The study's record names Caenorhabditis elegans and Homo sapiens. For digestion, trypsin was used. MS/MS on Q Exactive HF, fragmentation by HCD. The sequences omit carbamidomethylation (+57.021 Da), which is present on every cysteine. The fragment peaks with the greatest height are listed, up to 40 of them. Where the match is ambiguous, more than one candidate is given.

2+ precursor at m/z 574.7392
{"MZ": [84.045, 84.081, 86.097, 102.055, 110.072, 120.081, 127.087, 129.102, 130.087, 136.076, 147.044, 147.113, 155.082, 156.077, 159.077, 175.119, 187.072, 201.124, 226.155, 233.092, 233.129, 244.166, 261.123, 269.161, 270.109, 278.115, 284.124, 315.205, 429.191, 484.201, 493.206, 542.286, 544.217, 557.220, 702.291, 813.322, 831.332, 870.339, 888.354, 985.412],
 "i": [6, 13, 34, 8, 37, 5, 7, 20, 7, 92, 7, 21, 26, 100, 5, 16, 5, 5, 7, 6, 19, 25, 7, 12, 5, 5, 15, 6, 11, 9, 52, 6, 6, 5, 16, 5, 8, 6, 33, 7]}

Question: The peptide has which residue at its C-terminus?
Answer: That is histidine (H).

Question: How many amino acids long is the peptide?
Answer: Length: 10 residues.

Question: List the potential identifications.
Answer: YPGEGTDCIH
Confidence: 0.99

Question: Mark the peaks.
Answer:
84.05	imm E-18
86.10	imm L/I
102.06	imm E
110.07	imm H
127.09	int. PG-28
136.08	imm Y
155.08	int. PG
156.08	y1
159.08	int. GT
187.07	int. GE
233.13	a2
261.12	b2
269.16	y2
284.12	int. PGE
429.19	y3
484.20	y9-18^2
493.21	y9^2
544.22	y4
557.22	int. PGEGTD
702.29	y6
813.32	y7-18
831.33	y7
870.34	y8-18
888.35	y8
985.41	y9

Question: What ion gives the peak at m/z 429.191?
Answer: The signal at m/z 429.191 corresponds to y3, namely the last 3 residues (CIH), charge 1+.